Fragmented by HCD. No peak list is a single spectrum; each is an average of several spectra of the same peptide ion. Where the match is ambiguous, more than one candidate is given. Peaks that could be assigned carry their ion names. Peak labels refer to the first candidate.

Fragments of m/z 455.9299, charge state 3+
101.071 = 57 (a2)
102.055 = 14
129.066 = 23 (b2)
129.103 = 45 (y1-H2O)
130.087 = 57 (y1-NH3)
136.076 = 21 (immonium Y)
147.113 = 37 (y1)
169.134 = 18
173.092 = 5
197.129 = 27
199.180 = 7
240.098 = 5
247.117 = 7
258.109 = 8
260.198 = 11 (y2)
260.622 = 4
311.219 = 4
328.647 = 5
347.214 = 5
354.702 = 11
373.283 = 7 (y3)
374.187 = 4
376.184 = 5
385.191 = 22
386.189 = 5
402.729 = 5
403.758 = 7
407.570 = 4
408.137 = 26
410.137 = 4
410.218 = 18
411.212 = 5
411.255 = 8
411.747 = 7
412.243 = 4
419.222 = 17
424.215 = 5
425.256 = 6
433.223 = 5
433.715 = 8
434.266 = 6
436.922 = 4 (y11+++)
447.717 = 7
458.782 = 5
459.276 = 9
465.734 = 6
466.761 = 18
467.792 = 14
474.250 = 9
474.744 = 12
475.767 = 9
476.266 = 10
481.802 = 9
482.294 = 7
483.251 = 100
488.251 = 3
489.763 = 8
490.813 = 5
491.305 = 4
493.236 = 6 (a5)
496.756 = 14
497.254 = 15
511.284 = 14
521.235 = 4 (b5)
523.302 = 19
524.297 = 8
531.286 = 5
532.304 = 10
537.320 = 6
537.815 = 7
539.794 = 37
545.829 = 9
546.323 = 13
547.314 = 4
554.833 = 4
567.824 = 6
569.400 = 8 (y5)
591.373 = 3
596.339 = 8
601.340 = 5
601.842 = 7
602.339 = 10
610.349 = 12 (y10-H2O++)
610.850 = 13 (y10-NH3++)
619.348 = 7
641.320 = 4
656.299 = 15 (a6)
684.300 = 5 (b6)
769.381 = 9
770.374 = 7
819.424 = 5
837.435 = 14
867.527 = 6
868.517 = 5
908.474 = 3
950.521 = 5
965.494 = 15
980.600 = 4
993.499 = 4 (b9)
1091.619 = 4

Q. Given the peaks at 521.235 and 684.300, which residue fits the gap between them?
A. Peak-to-peak difference 163.065; matches tyrosine (Y), residue mass 163.063.

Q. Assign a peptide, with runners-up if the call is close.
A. GAEQIYIPVLIK with a sodium ion in place of a proton (+21.982 Da); the site is not settled
Match confidence: confident